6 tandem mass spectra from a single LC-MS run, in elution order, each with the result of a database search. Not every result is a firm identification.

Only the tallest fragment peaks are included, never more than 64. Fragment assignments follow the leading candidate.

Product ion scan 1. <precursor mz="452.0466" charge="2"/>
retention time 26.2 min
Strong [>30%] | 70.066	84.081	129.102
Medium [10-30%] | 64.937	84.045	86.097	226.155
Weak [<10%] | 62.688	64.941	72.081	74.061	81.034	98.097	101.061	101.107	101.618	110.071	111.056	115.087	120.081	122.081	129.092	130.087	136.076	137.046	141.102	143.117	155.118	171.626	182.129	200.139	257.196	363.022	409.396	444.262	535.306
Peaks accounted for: none made
Peptide: none found
Precursor neutral mass: 902.079 Da

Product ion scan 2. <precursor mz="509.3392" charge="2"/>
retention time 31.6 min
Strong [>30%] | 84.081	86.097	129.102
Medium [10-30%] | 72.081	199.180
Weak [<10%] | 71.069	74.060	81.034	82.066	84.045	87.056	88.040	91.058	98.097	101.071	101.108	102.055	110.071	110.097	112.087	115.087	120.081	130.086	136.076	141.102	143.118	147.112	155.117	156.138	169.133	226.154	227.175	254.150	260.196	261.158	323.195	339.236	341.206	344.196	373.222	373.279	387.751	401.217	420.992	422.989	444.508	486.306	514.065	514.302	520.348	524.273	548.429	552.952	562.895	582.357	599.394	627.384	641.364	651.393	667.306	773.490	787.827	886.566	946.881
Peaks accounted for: none made
Peptide: unknown
Precursor neutral mass: 1016.664 Da

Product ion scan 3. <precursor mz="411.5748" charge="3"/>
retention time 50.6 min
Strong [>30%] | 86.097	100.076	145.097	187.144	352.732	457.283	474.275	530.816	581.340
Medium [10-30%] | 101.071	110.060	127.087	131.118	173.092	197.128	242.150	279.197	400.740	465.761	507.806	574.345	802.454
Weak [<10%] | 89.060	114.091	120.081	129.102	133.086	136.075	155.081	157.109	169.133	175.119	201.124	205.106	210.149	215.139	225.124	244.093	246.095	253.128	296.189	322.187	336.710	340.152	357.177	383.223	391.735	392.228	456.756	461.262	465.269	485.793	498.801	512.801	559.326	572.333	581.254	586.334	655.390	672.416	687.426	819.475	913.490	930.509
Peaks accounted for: 86.10 -> L/I immonium; 101.07 -> Q immonium; 120.08 -> F immonium; 145.10 -> a2+; 155.08 -> b2-H2O+; 173.09 -> b2+; 187.14 -> int(TL-CO); 197.13 -> int(TL-H2O); 215.14 -> int(TL); 242.15 -> int(LQ); 244.09 -> int(QD); 296.19 -> y4++; 322.19 -> y2+; 352.73 -> y5++; 357.18 -> int(LQD); 461.26 -> y3-NH3+; 465.27 -> y7-H2O++; 465.76 -> y7-NH3++; 474.28 -> y7++; 530.82 -> y8++; 572.33 -> y9-H2O++; 574.35 -> y4-NH3+; 581.34 -> y9++; 687.43 -> y5-NH3+; 802.45 -> y6-NH3+; 819.48 -> y6+; 930.51 -> y7-NH3+
Peptide: ATLQDIIRRF [high, 99%]
Theoretical neutral mass: 1231.7037 Da
Precursor neutral mass: 1231.703 Da

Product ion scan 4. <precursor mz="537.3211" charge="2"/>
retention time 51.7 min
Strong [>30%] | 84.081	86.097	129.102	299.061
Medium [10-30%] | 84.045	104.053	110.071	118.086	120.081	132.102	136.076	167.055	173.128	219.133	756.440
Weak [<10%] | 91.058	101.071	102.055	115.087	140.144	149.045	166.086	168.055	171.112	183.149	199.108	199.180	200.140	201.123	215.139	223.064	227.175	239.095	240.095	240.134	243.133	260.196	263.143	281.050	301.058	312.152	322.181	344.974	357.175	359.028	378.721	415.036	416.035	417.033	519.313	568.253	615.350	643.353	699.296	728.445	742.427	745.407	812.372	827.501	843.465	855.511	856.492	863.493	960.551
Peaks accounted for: 84.05 -> E-H2O immonium; 86.10 -> L/I immonium; 102.06 -> E immonium; 118.09 -> y1+; 120.08 -> F immonium; 183.15 -> a2+; 201.12 -> y2-H2O+; 219.13 -> y2+; 378.72 -> b6++; 643.35 -> int(PFRLE); 728.45 -> a6+; 742.43 -> int(PFRLEV); 756.44 -> b6+; 855.51 -> b7+; 863.49 -> y7+; 960.55 -> y8+
Peptide: LPFRLEVTV [fairly high, 95%]
Theoretical neutral mass: 1072.6281 Da
Protein: Protein NYNRIN (NYNRIN, Q9P2P1)
Species: Homo sapiens
Precursor neutral mass: 1072.628 Da

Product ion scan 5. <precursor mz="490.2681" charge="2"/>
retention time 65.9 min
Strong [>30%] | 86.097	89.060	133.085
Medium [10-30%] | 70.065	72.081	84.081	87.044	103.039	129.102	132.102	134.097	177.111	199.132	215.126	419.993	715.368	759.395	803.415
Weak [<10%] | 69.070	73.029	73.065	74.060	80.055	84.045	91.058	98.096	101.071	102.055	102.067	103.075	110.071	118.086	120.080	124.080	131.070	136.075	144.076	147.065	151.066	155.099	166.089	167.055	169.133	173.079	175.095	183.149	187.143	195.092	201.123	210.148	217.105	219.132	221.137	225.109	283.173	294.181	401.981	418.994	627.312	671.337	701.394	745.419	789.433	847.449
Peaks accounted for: none made
Peptide: no confident match
Precursor neutral mass: 978.522 Da

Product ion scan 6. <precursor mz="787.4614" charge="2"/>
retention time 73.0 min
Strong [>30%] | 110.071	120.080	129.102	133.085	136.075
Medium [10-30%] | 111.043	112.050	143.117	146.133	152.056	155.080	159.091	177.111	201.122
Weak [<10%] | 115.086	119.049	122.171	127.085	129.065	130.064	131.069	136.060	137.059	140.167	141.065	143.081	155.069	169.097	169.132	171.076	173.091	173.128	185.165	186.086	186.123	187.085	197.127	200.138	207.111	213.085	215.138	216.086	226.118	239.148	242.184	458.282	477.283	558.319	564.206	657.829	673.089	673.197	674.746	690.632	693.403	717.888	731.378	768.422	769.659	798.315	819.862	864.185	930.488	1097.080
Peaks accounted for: none made
Peptide: unidentified
Precursor neutral mass: 1572.908 Da

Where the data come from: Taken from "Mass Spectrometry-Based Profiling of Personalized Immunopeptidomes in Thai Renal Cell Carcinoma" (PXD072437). The sample was prepared from Homo sapiens. Immunopeptidomes of renal cell carcinoma tumours from 13 patients were profiled to find tumour-specific HLA class I ligands and neoantigens. Patient exome sequencing gave personalised protein databases. Peptides were identified by database search and de novo sequencing, and each tumour's peptides were fractionated and run as a fraction series. Recorded for this sample: material: kidney tumour tissue; clinical group: renal cell carcinoma; extract: HLA class I immunopeptides (W6/32 immunoprecipitation); fraction: 8. Protease: none. Source instrument: Q Exactive HF.